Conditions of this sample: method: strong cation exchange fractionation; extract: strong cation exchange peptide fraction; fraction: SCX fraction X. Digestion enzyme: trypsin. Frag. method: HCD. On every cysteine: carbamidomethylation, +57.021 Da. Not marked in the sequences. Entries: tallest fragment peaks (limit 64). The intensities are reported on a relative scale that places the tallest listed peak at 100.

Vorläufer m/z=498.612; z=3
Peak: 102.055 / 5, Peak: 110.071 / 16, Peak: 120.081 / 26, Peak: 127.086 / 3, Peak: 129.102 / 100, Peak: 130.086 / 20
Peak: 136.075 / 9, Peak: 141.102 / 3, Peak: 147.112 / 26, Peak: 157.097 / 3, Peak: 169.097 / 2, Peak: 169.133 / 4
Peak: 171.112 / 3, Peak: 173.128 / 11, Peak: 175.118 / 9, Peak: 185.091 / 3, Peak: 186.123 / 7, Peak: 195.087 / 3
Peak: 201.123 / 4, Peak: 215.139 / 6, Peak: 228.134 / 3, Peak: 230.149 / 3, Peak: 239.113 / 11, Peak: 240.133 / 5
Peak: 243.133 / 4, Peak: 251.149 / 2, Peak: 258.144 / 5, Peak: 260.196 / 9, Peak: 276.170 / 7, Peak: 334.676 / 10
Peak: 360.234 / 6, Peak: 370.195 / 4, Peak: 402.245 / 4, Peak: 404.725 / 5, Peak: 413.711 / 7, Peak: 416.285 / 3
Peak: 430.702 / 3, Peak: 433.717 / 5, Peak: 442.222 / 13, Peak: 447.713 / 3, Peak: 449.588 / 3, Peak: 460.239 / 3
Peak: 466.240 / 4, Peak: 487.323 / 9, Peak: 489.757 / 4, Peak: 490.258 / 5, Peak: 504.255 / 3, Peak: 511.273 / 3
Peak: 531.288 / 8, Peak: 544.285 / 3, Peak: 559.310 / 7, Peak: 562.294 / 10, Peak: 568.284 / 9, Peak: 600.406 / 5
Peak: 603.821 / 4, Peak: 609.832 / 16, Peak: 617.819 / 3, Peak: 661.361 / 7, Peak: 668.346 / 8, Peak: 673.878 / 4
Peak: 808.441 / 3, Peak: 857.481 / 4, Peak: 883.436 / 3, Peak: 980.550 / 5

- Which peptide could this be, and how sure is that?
  FKTHNEHLAGVLK
Assignment confidence: near certain, 99%

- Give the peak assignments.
  102.055 (immonium E), 110.071 (immonium H), 120.081 (immonium F), 129.102 (y1-H2O), 130.086 (y1-NH3), 147.112 (y1), 228.134 (internal AGV), 260.196 (y2), 276.170 (b2), 416.285 (y4), 447.713 (b7++), 449.588 (y12+++), 487.323 (y5), 504.255 (b8++), 559.310 (y10++), 568.284 (b10++), 600.406 (y6), 609.832 (y11++), 617.819 (b11++), 673.878 (y12++), 980.550 (y9)